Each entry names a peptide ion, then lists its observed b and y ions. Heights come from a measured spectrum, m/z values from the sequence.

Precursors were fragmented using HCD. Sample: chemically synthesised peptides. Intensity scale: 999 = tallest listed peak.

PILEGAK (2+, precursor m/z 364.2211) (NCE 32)
-----
147.113 | 500 = y1
211.144 | 430 = b2
218.150 | 220 = y2
275.171 | 939 = y3
324.228 | 80 = b3
404.214 | 490 = y4
453.271 | 40 = b4
510.292 | 30 = b5
517.298 | 999 = y5
630.382 | 509 = y6
-----

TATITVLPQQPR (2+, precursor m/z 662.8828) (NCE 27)
-----
173.092 | 100 = b2
272.172 | 80 = y2
274.140 | 230 = b3
369.716 | 20 = y6^2+
387.224 | 60 = b4
400.230 | 20 = y3
469.775 | 20 = y8^2+
488.271 | 60 = b5
526.317 | 10 = y9^2+
528.289 | 10 = y4
587.340 | 50 = b6
625.342 | 999 = y5
700.424 | 20 = b7
738.426 | 450 = y6
837.494 | 220 = y7
938.542 | 400 = y8
1051.626 | 60 = y9
1152.674 | 30 = y10
-----

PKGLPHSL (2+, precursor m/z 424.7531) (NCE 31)
-----
110.071 | 130 = Imm-H
132.102 | 410 = y1
219.134 | 400 = y2
226.155 | 270 = b2
283.176 | 60 = b3
315.690 | 350 = b6^2+
356.193 | 250 = y3
359.206 | 180 = b7^2+
376.227 | 180 = y7^2+
396.261 | 120 = b4
453.246 | 999 = y4
493.313 | 30 = b5
566.330 | 40 = y5
623.351 | 430 = y6
630.372 | 130 = b6
751.446 | 500 = y7
-----

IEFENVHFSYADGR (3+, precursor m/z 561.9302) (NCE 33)
-----
175.119 | 90 = y1
232.140 | 999 = y2
243.134 | 529 = b2
347.167 | 210 = y3
390.202 | 10 = b3
418.204 | 120 = y4
476.717 | 380 = y8^2+
508.745 | 10 = b8^2+
526.251 | 80 = y9^2+
581.268 | 120 = y5
583.273 | 190 = y10^2+
647.794 | 160 = y11^2+
668.300 | 440 = y6
669.312 | 100 = b11^2+
721.328 | 619 = y12^2+
726.825 | 20 = b12^2+
785.850 | 280 = y13^2+
815.368 | 549 = y7
952.427 | 480 = y8
1051.496 | 60 = y9
1165.538 | 50 = y10
1294.581 | 20 = y11
-----

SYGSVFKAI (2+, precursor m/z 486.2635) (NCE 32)
-----
132.102 | 210 = y1
203.139 | 120 = y2
251.103 | 709 = b2
308.124 | 240 = b3
331.234 | 669 = y3
395.156 | 60 = b4
478.302 | 440 = y4
494.225 | 30 = b5
577.371 | 110 = y5
664.403 | 160 = y6
721.424 | 999 = y7
840.425 | 90 = b8
884.488 | 30 = y8
-----

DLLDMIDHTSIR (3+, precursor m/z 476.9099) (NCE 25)
-----
175.119 | 40 = y1
229.118 | 290 = b2
307.174 | 30 = y5^2+
342.202 | 30 = b3
364.688 | 50 = y6^2+
375.235 | 30 = y3
421.230 | 80 = y7^2+
476.283 | 50 = y4
486.750 | 180 = y8^2+
544.264 | 569 = y9^2+
600.806 | 999 = y10^2+
613.342 | 50 = y5
728.369 | 160 = y6
841.453 | 40 = y7
-----

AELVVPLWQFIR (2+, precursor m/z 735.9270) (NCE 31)
-----
175.119 | 20 = y1
201.087 | 170 = b2
314.171 | 360 = b3
413.239 | 240 = b4
435.271 | 10 = y3
480.277 | 70 = y7^2+
512.308 | 30 = b5
529.811 | 20 = y8^2+
563.330 | 20 = y4
749.409 | 50 = y5
862.493 | 20 = y6
959.546 | 999 = y7
1058.615 | 240 = y8
1157.683 | 90 = y9
1270.767 | 20 = y10
-----

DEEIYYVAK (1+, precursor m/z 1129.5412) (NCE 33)
-----
147.113 | 60 = y1
218.150 | 180 = y2
245.077 | 270 = b2
317.218 | 190 = y3
374.119 | 999 = b3
480.282 | 250 = y4
487.203 | 629 = b4
643.345 | 200 = y5
650.267 | 320 = b5
756.429 | 40 = y6
813.330 | 120 = b6
885.472 | 20 = y7
912.399 | 30 = b7
-----

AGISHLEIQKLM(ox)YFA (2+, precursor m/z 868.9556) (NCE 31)
-----
237.123 | 310 = y2
242.150 | 170 = b3
329.182 | 120 = b4
400.187 | 130 = y3
466.241 | 689 = b5
475.259 | 50 = b9^2+
539.306 | 90 = b10^2+
547.222 | 160 = y4
579.325 | 889 = b6
595.848 | 270 = b11^2+
669.366 | 460 = b12^2+
704.868 | 280 = y11^2+
708.367 | 999 = b7
748.384 | 80 = y12^2+
750.898 | 300 = b13^2+
788.401 | 270 = y6
821.452 | 819 = b8
824.432 | 180 = b14^2+
833.437 | 60 = y14^2+
916.460 | 110 = y7
949.510 | 749 = b9
1029.544 | 140 = y8
1077.605 | 240 = b10
1158.586 | 220 = y9
1190.689 | 150 = b11
1271.670 | 150 = y10
1337.725 | 80 = b12
1408.729 | 50 = y11
-----

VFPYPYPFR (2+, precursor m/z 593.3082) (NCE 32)
-----
175.119 | 70 = y1
247.144 | 80 = b2
340.182 | 130 = y5^2+
419.240 | 120 = y3
421.713 | 30 = y6^2+
470.240 | 20 = y7^2+
582.303 | 40 = y4
679.356 | 999 = y5
842.420 | 80 = y6
939.472 | 529 = y7
-----